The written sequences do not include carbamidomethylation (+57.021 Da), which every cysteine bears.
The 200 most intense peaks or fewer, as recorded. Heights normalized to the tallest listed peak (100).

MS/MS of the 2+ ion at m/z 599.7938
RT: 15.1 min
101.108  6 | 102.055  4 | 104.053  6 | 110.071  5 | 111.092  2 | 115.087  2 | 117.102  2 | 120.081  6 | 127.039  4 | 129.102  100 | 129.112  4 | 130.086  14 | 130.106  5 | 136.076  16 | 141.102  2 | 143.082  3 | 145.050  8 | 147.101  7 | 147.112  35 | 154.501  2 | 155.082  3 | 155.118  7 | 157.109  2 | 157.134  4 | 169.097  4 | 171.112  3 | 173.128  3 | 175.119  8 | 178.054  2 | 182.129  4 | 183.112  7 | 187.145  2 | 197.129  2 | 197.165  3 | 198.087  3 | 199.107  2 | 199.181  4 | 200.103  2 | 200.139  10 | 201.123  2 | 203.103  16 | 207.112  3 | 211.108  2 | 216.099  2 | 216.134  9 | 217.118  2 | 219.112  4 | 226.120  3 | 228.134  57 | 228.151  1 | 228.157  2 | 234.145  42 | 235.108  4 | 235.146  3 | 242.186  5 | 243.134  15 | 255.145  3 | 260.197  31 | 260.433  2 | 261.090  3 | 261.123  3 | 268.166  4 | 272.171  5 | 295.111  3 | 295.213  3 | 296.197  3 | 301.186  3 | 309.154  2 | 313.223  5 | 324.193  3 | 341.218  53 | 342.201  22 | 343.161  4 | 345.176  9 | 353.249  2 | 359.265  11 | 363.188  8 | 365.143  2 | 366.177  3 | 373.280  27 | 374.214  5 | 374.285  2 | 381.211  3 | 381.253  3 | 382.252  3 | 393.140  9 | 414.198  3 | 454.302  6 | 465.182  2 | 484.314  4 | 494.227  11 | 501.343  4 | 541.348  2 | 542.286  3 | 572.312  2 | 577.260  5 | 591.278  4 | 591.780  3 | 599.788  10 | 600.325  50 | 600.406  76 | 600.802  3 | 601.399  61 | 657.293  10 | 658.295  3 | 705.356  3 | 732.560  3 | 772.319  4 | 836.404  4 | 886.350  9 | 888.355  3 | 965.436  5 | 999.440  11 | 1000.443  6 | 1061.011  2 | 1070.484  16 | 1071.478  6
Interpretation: KALNDYMESK
Estimated confidence: very strong
Cleavages seen: 9 of 9 | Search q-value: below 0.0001
Annotation:
a1 101.108
imm(E) 102.055
imm(M) 104.053
y1-H2O 129.102
y1-NH3 130.086
y1-H2O isotope 130.106
imm(Y) 136.076
y1 147.112
b2-H2O 182.129
b2-NH3 183.112
b2 200.139
y2-H2O 216.134
y2-NH3 217.118
y2 234.145
y2 isotope 235.146
b3-H2O 295.213
b3-NH3 296.197
b3 313.223
int(LND) 343.161
y3-H2O 345.176
y3 363.188
int(NDY) 393.140
int(ALND) 414.198
y4 494.227
b5 542.286
parent-NH3^2+ 591.278
parent-NH3^2+ isotope 591.780
parent^2+ 599.788
y5 657.293
y5 isotope 658.295
b6 705.356
y6 772.319
b7 836.404
y7 886.350
b8 965.436
y8 999.440
y8 isotope 1000.443
y9 1070.484
y9 isotope 1071.478

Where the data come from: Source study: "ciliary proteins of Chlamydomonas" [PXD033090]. The biological source of the sample is Chlamydomonas reinhardtii. Conditions of this sample: strain: 21gr (CC-1690, mt+); genotype: wild type; material: cilia. The digestion used trypsin. Spectra were recorded on Q Exactive HF using HCD fragmentation.